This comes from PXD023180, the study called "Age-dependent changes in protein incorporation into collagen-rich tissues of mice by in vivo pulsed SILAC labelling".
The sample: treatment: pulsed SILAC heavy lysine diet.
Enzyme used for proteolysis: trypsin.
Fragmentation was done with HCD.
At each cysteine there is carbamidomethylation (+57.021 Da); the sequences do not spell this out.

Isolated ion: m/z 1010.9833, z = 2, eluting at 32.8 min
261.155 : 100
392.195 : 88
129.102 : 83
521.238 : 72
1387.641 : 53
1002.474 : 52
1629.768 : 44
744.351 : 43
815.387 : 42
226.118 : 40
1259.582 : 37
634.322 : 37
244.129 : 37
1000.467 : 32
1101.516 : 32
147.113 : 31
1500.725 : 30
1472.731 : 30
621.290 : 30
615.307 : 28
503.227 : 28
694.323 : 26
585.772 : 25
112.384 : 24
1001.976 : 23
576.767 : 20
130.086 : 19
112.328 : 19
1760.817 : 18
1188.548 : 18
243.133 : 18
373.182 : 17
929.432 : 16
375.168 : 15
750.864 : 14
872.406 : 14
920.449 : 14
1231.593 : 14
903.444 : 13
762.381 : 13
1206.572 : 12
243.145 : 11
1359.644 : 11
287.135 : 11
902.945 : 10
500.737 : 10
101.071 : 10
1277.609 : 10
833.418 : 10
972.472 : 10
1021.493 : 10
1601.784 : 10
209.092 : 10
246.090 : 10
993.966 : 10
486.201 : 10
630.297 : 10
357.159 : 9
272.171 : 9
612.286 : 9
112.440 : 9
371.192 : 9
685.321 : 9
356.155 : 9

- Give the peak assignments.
  147.113 -> y1+ +K, 261.155 -> y2+ +N, 392.195 -> y3+ +M, 521.238 -> y4+ +E, 634.322 -> y5+ +I, 762.381 -> y6+ +Q, 833.418 -> y7+ +A, 920.449 -> y8+ +S, 1021.493 -> y9+ +T, 1206.572 -> y12+ +GGA, 1277.609 -> y13+ +A, 902.945 -> y17++, 373.182 -> b3+ +SER, 615.307 -> b5+ +LE, 744.351 -> b6+ +E, 815.387 -> b7+ +A, 872.406 -> b8+ +G, 929.432 -> b9+ +G, 1000.467 -> b10+ +A, 500.737 -> b10++, 1101.516 -> b11+ +T, 1188.548 -> b12+ +S, 1259.582 -> b13+ +A, 630.297 -> b13++, 1387.641 -> b14+ +Q, 694.323 -> b14++, 1500.725 -> b15+ +I, 750.864 -> b15++, 1629.768 -> b16+ +E, 1760.817 -> b17+ +M, 129.102 -> y1-H2O+, 130.086 -> y1-NH3+, 243.145 -> y2-H2O+, 244.129 -> y2-NH3+, 375.168 -> y3-NH3+, 503.227 -> y4-H2O+, 356.155 -> b3-NH3+, 585.772 -> b12-H2O++, 621.290 -> b13-H2O++, 685.321 -> b14-H2O++, 972.472 -> a10+, 1231.593 -> a13+, 1359.644 -> a14+, 1472.731 -> a15+, 1601.784 -> a16+, 1001.976 -> precursor-H2O++, 1002.474 -> precursor-NH3++, 243.133 -> internal-LE, 246.090 -> internal-MN, 287.135 -> internal-SAQ, 371.192 -> internal-QIE, 101.071 -> imm(Q), 903.444 -> y17++ M+1

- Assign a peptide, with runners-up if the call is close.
  SERLEEAGGATSAQIEMNK
Probability: 99%
Competing matches: none

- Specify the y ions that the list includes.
  y1, y2, y3, y4, y5, y6, y7, y8, y9, y12, y13 and y17.

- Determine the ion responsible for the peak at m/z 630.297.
  That's b13++ at m/z 630.297, in other words the first 13 residues (SERLEEAGGATSA), charge 2+.

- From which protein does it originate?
  Myosin-2 (Myh2, G3UW82), residues 1154 to 1172; it is shared, with other genes numbering 2.